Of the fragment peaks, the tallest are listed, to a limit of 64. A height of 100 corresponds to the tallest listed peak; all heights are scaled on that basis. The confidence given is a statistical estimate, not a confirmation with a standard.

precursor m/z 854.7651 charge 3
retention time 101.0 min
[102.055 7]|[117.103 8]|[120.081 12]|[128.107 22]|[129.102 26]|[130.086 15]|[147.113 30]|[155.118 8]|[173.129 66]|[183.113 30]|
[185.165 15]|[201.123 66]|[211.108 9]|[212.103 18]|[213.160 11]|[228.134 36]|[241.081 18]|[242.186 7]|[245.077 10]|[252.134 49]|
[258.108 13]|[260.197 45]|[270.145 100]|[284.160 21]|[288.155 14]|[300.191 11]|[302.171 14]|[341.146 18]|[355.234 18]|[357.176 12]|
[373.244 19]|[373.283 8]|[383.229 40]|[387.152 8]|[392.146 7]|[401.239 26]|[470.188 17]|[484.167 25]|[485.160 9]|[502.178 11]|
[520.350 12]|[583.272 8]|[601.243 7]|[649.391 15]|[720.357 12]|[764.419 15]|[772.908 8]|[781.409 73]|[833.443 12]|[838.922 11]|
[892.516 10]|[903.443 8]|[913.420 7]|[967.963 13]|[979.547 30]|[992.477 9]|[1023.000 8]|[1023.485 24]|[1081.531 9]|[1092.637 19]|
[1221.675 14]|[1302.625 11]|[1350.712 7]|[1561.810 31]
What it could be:
1. VTSIVQEEDPNEELSKDEFILK: 0.99
Elemental formula: C112H180N26O42 | Share of listed intensity explained: 81% | Cleavages seen: 18 of 21 | Organism: Homo sapiens | Measured neutral mass: 2561.273 Da
Peak identities: 102.055 Imm-E | 120.081 Imm-F | 129.102 y1-H2O | 130.086 y1-NH3 | 147.113 y1 | 173.129 a2 | 183.113 b2-H2O | 185.165 internal-IV-CO | 201.123 b2 | 212.103 internal-PN | 213.160 internal-IV | 228.134 internal-VQ | 242.186 y2-H2O | 245.077 internal-ED | 258.108 internal-QE | 260.197 y2 | 270.145 b3-H2O | 284.160 internal-TSI-H2O | 288.155 b3 | 300.191 internal-SIV | 302.171 internal-TSI | 341.146 internal-PNE | 357.176 internal-VQE | 373.244 a4 | 373.283 y3 | 383.229 b4-H2O | 387.152 internal-QEE | 392.146 internal-DEF | 401.239 b4 | 470.188 internal-PNEE | 502.178 internal-QEED | 520.350 y4 | 583.272 internal-PNEEL | 649.391 y5 | 764.419 y6 | 781.409 y13++ | 838.922 y14++ | 892.516 y7 | 903.443 y15++ | 967.963 y16++ | 979.547 y8 | 1023.485 y17-NH3++ | 1081.531 y18++ | 1092.637 y9 | 1221.675 y10 | 1350.712 y11 | 1561.810 y13

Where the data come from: Sample organism: Homo sapiens. Protease: trypsin. The peptide ions were fragmented by HCD.